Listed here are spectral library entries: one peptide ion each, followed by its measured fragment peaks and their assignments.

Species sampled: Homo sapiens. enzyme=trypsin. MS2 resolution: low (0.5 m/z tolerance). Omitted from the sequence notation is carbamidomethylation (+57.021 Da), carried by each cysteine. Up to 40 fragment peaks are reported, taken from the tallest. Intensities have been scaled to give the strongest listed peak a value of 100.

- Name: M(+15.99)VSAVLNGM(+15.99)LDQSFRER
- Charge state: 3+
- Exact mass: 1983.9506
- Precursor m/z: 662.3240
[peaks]
(924.5 1%)
(920.3 4%)
(919.5 3%)
(871.2 13%)
(870.3 100%) y15^2
(861.7 4%)
(861.0 4%) y15-H2O^2
(838.4 6%)
(826.8 23%) y14^2
(822.6 2%)
(795.2 1%)
(792.2 2%)
(791.2 15%) y13^2
(771.0 3%)
(742.7 2%)
(741.7 24%) y12^2
(716.8 2%)
(709.4 1%)
(685.7 3%)
(684.9 8%) y11^2
(653.4 3%)
(644.5 3%)
(641.5 34%)
(635.5 6%)
(628.5 2%)
(627.9 2%) y10^2
(616.8 2%)
(504.4 1%)
(412.0 1%)
(334.3 1%)
(247.2 4%) b2
(219.1 4%) a2
//
Confidence: very strong, 99%

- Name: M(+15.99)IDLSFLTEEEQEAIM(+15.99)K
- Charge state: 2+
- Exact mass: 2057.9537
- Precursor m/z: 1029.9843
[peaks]
(1912.6 13%) b16
(1747.8 23%) b15-H2O
(1653.8 14%)
(1581.6 49%) b13
(1570.3 23%)
(1564.5 18%) b13-NH3
(1536.9 14%)
(1525.6 19%)
(1484.5 19%) y12+i
(1483.7 16%) y12
(1435.5 15%) b12-NH3
(1336.6 69%) y11
(1324.6 29%) b11
(1318.6 22%) y11-H2O
(1224.5 16%) y10+i
(1223.4 100%) y10
(1205.3 19%)
(1123.5 18%)
(1119.4 27%)
(1113.5 13%)
(1107.3 16%)
(1012.4 75%)
(1003.3 18%)
(998.0 23%)
(994.2 15%) y8+i
(993.3 29%) y8
(988.1 18%)
(986.1 22%)
(980.9 14%)
(920.3 32%)
(864.3 20%) y7
(836.3 36%) b7
(724.7 19%)
(689.2 21%)
(682.9 18%)
(576.3 12%) b5
(489.2 22%) b4
(478.3 39%) y4
(407.3 33%) y3
(358.4 23%)
//
Confidence: very strong, 99%